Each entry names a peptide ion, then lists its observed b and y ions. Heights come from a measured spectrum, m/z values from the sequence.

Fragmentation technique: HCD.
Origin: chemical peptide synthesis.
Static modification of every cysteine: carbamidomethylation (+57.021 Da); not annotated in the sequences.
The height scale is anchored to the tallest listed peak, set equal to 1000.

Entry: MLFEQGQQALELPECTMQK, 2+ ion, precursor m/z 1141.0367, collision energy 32
147.113 / 25 <y1>
245.132 / 148 <b2>
275.171 / 30 <y2>
392.200 / 101 <b3>
406.212 / 47 <y3>
507.260 / 68 <y4>
521.243 / 46 <b4>
649.301 / 42 <b5>
667.290 / 135 <y5>
706.323 / 35 <b6>
796.333 / 33 <y6>
834.381 / 48 <b7>
893.386 / 1000 <y7>
962.440 / 35 <b8>
1006.470 / 319 <y8>
1033.477 / 74 <b9>
1135.512 / 195 <y9>
1146.561 / 26 <b10>
1248.596 / 214 <y10>
1275.604 / 30 <b11>
1319.633 / 216 <y11>
1447.692 / 48 <y12>
1575.750 / 23 <y13>
1632.772 / 98 <y14>
1760.831 / 24 <y15>

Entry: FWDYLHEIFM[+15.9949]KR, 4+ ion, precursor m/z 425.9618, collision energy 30
175.119 / 311 <y1>
225.628 / 24 <y3 2+>
299.163 / 83 <y4 2+>
303.214 / 196 <y2>
326.173 / 104 <y7 3+>
334.155 / 161 <b2>
355.705 / 67 <y5 2+>
363.867 / 25 <y8 3+>
418.222 / 82 <y9 3+>
420.226 / 93 <y6 2+>
449.182 / 119 <b3>
450.249 / 221 <y3>
456.564 / 157 <y10 3+>
488.755 / 1000 <y7 2+>
496.219 / 18 <b7 2+>
518.591 / 22 <y11 3+>
545.297 / 488 <y8 2+>
597.318 / 396 <y4>
626.829 / 263 <y9 2+>
684.342 / 493 <y10 2+>
710.402 / 247 <y5>
839.444 / 331 <y6>
976.503 / 77 <y7>

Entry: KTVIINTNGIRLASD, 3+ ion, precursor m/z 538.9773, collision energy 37
134.045 / 1000 <y1>
221.077 / 673 <y2>
230.150 / 147 <b2>
329.218 / 157 <b3>
442.302 / 636 <b4>
555.386 / 356 <b5>
561.299 / 403 <y5>
605.867 / 74 <b11 2+>
669.429 / 151 <b6>
674.383 / 177 <y6>
731.405 / 888 <y7>
845.448 / 416 <y8>
946.495 / 128 <y9>

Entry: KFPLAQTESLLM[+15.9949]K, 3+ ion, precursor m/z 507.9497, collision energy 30
147.113 / 232 <y1>
276.171 / 244 <b2>
279.176 / 156 <b5 2+>
294.148 / 489 <y2>
343.205 / 68 <b6 2+>
373.223 / 111 <b3>
393.729 / 86 <b7 2+>
407.232 / 470 <y3>
419.223 / 69 <y7 2+>
486.307 / 750 <b4>
520.316 / 196 <y4>
557.345 / 642 <b5>
607.348 / 1000 <y5>
623.839 / 55 <y11 2+>
685.403 / 315 <b6>
688.368 / 83 <b12 2+>
736.391 / 509 <y6>
786.451 / 96 <b7>
837.439 / 675 <y7>
915.493 / 24 <b8>
965.497 / 24 <y8>
1002.525 / 91 <b9>

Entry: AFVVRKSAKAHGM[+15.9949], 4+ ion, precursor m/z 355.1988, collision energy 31
166.053 / 324 <y1>
219.113 / 161 <b2>
223.075 / 319 <y2>
280.136 / 41 <y5 2+>
315.655 / 45 <y6 2+>
334.515 / 8 <y9 3+>
351.227 / 9 <b6 2+>
359.171 / 52 <y7 2+>
360.134 / 177 <y3>
367.538 / 157 <y10 3+>
394.742 / 12 <b7 2+>
400.561 / 865 <y11 3+>
418.247 / 20 <b12 3+>
423.219 / 20 <y8 2+>
431.171 / 175 <y4>
449.584 / 421 <y12 3+>
494.309 / 18 <b9 2+>
501.269 / 144 <y9 2+>
550.803 / 1000 <y10 2+>
559.266 / 80 <y5>
600.338 / 505 <y11 2+>
630.303 / 53 <y6>
717.335 / 38 <y7>
788.478 / 15 <b7>
845.430 / 19 <y8>
987.610 / 12 <b9>

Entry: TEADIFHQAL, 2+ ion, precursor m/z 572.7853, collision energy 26
132.102 / 68 <y1>
203.139 / 43 <y2>
231.098 / 976 <b2>
302.135 / 139 <b3>
331.198 / 41 <y3>
364.708 / 6 <y6 2+>
407.690 / 3 <b7 2+>
417.162 / 163 <b4>
468.257 / 169 <y4>
471.719 / 94 <b8 2+>
507.238 / 81 <b9 2+>
522.261 / 13 <y9 2+>
530.246 / 46 <b5>
615.325 / 250 <y5>
677.314 / 13 <b6>
728.409 / 148 <y6>
814.373 / 26 <b7>
843.436 / 276 <y7>
914.473 / 1000 <y8>
942.432 / 51 <b8>
1013.469 / 60 <b9>
1043.516 / 48 <y9>

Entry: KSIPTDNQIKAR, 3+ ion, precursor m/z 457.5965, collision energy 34
175.119 / 71 <y1>
187.629 / 6 <y3 2+>
216.134 / 44 <b2>
244.171 / 10 <y4 2+>
246.156 / 76 <y2>
308.200 / 7 <y5 2+>
329.218 / 85 <b3>
365.222 / 66 <y6 2+>
374.251 / 152 <y3>
378.698 / 10 <b7 2+>
422.735 / 41 <y7 2+>
426.271 / 6 <b4>
442.727 / 5 <b8 2+>
473.259 / 100 <y8 2+>
487.335 / 113 <y4>
521.786 / 1000 <y9 2+>
527.319 / 6 <b5>
578.328 / 62 <y10 2+>
615.394 / 28 <y5>
621.844 / 33 <y11 2+>
642.346 / 25 <b6>
729.437 / 39 <y6>
756.389 / 9 <b7>
844.464 / 58 <y7>
884.447 / 8 <b8>
945.511 / 55 <y8>
1042.564 / 61 <y9>

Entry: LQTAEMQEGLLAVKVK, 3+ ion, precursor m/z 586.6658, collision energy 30
147.113 / 633 <y1>
242.150 / 546 <b2>
246.181 / 102 <y2>
343.198 / 152 <b3>
374.276 / 236 <y3>
473.345 / 165 <y4>
544.382 / 325 <y5>
608.360 / 222 <y11 2+>
657.466 / 291 <y6>
672.881 / 162 <y12 2+>
708.400 / 296 <y13 2+>
758.924 / 1000 <y14 2+>
822.953 / 161 <y15 2+>
827.571 / 182 <y8>
956.614 / 220 <y9>

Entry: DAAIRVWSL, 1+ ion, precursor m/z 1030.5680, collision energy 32
187.071 / 31 <b2>
258.108 / 221 <b3>
371.193 / 113 <b4>
504.282 / 13 <y4>
527.294 / 220 <b5>
626.362 / 61 <b6>
660.383 / 34 <y5>
812.441 / 41 <b7>
844.504 / 29 <y7>
899.473 / 65 <b8>
915.541 / 1000 <y8>

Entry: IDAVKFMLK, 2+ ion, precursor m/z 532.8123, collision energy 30
147.113 / 423 <y1>
229.118 / 611 <b2>
260.197 / 163 <y2>
300.155 / 422 <b3>
333.704 / 38 <y5 2+>
383.238 / 48 <y6 2+>
391.237 / 83 <y3>
399.224 / 62 <b4>
403.217 / 8 <b7 2+>
418.757 / 673 <y7 2+>
476.270 / 1000 <y8 2+>
527.319 / 16 <b5>
538.306 / 331 <y4>
666.401 / 585 <y5>
674.387 / 77 <b6>
765.469 / 295 <y6>
805.428 / 251 <b7>
836.506 / 706 <y7>
918.512 / 139 <b8>
951.533 / 785 <y8>

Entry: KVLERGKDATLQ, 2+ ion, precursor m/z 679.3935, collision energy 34
147.076 / 722 <y1>
228.171 / 61 <b2>
260.160 / 320 <y2>
341.255 / 32 <b3>
361.208 / 35 <y3>
432.245 / 41 <y4>
463.775 / 22 <b8 2+>
470.297 / 30 <b4>
499.293 / 45 <b9 2+>
549.817 / 385 <b10 2+>
565.812 / 67 <y10 2+>
606.359 / 1000 <b11 2+>
626.398 / 45 <b5>
811.515 / 113 <b7>
888.490 / 35 <y8>
926.542 / 232 <b8>
997.579 / 122 <b9>
1017.532 / 29 <y9>
1098.627 / 107 <b10>
1130.616 / 138 <y10>
1211.711 / 143 <b11>
1229.685 / 73 <y11>